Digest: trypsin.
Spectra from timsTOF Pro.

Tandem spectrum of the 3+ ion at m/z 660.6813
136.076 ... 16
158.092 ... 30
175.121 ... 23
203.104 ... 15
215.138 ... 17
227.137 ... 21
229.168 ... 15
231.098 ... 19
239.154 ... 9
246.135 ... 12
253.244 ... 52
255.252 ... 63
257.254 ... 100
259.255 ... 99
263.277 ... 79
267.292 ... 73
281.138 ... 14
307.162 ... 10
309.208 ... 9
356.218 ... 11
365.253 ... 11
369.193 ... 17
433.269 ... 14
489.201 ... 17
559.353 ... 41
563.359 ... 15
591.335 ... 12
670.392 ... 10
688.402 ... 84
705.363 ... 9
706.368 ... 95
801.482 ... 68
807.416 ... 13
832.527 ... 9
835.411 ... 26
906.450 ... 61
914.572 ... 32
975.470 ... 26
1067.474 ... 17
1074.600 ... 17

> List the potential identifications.
(+304.21)-GAGTDEAC(+57.02)LIEILASR
Estimated confidence: 99%

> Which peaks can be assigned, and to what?
158.092 y1-NH3; 175.121 y1; 356.218 internal-LIE; 433.269 b2; 559.353 y5; 591.335 b4; 670.392 y6-H2O; 688.402 y6; 706.368 b5; 801.482 y7; 807.416 a6; 835.411 b6; 906.450 b7; 914.572 y8; 1074.600 y9

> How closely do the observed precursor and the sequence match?
The calculated m/z equals 660.6846; accordingly, the error equals -4.9 ppm.

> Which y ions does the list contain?
y1, y5, y6, y7, y8 and y9.

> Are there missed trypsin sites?
Count: 0.

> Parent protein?
Annexin (Anxa11, G3HHA9), residues 285 to 300.